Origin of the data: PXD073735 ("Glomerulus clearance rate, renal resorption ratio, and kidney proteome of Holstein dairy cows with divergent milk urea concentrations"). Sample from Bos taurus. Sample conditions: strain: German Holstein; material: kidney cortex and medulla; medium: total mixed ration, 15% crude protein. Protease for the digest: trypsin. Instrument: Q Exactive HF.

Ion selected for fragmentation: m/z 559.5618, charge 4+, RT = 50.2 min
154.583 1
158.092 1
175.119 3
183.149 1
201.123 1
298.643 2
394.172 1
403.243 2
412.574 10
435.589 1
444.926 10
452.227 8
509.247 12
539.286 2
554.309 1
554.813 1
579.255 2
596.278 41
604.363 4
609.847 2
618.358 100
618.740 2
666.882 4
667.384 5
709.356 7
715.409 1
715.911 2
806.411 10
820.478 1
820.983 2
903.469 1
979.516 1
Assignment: KKEEAPSLRPVPPPISGGGYR
Reliability: 90%
Formula: C100H163N29O29
Calculated mass: 2234.2172 Da
Precursor error: +0.4 ppm
Explained intensity: 93%
Backbone bonds with an ion: 8 of 20
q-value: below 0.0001
Protein match: Fibrinogen beta chain (FGB, P02676)
Species: Bos taurus
What each peak is:
154.583 1 none
158.092 1 y1-NH3
175.119 3 y1
183.149 1 none
201.123 1 int(SL)
298.643 2 y6^2
394.172 1 none
403.243 2 none
412.574 10 b11^3
435.589 1 none
444.926 10 b12^3
452.227 8 y4
509.247 12 y5
539.286 2 none
554.309 1 none
554.813 1 none
579.255 2 y6-NH3
596.278 41 y6
604.363 4 none
609.847 2 b11-NH3^2
618.358 100 b11^2
618.740 2 none
666.882 4 b12^2
667.384 5 b12^2+i
709.356 7 y7
715.409 1 b13^2
715.911 2 b13^2+i
806.411 10 y8
820.478 1 b15^2
820.983 2 b15^2+i
903.469 1 y9
979.516 1 none